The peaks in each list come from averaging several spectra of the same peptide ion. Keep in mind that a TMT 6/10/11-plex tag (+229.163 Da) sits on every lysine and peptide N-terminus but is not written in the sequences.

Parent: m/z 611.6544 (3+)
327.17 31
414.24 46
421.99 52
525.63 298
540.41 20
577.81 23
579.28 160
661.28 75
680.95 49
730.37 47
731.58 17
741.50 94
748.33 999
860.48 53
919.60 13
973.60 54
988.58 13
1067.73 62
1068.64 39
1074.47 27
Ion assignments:
* 860.48 = y8
* 988.58 = y9
* 661.28 = b4
* 748.33 = b5
* 973.60 = b7
* 1074.47 = b8
* 680.95 = b11^2+
* 741.50 = y7-18
* 577.81 = y11-18^2+
* 730.37 = b5-18
Leading candidate: M(ox)GNLSPQTGTQGQIR, probability 90%
Modifications: oxidation on M1 | Theoretical neutral mass: 1831.9413 Da | Intensity explained: 66% | Residues the ladder does not order: M1-L4, G9-Q11, G12-R15

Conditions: Derived from Zea mays. Fragmentation was carried out by CID. Expect fragment mass errors of up to 0.5 m/z.